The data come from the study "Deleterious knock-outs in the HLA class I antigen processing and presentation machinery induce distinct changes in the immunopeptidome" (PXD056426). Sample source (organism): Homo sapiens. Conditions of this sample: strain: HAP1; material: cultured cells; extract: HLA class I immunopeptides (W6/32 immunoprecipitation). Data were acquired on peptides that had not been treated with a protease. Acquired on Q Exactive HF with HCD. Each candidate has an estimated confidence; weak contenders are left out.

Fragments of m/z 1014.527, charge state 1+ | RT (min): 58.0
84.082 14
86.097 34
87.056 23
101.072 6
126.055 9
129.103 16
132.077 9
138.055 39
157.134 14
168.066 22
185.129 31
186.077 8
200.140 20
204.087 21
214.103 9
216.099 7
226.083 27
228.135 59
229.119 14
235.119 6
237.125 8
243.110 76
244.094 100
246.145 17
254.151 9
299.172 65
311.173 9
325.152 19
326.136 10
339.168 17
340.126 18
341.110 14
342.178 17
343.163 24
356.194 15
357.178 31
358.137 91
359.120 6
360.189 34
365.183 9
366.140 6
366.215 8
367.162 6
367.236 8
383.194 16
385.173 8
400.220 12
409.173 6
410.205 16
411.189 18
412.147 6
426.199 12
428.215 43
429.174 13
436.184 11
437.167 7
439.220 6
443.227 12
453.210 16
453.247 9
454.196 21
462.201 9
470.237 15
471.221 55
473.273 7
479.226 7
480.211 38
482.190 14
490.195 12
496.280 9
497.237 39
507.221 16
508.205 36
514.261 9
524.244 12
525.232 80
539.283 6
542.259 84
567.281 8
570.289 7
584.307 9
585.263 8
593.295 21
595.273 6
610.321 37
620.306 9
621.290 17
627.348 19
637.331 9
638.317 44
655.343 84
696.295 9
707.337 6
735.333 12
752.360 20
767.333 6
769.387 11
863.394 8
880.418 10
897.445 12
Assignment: ALNENINQV (prob. 99%)
PTMs: none
Formula: C42H71N13O16
Backbone bonds with an ion: 7 of 8
Protein's organism: Homo sapiens
Order taken from the database: A1-L2
Marked peaks:
| m/z | ion |
|---|---|
| 86.10 | Imm-L/I |
| 87.06 | Imm-N |
| 101.07 | Imm-Q |
| 157.13 | a2 |
| 185.13 | b2 |
| 228.14 | y2-H2O |
| 246.15 | y2 |
| 299.17 | b3 |
| 339.17 | int LNE-H2O |
| 340.13 | int NEN-H2O |
| 342.18 | y3-H2O |
| 356.19 | int INQ |
| 357.18 | int LNE |
| 358.14 | int NEN |
| 360.19 | y3 |
| 400.22 | a4 |
| 410.21 | b4-H2O |
| 411.19 | b4-NH3 |
| 428.22 | b4 |
| 470.24 | int NINQ |
| 471.22 | int LNEN |
| 473.27 | y4 |
| 514.26 | a5 |
| 524.24 | b5-H2O |
| 525.23 | b5-NH3 |
| 542.26 | b5 |
| 570.29 | y5-NH3 |
| 627.35 | a6 |
| 637.33 | b6-H2O |
| 638.32 | b6-NH3 |
| 655.34 | b6 |
| 752.36 | b7-NH3 |
| 769.39 | b7 |
| 880.42 | b8-NH3 |
| 897.45 | b8 |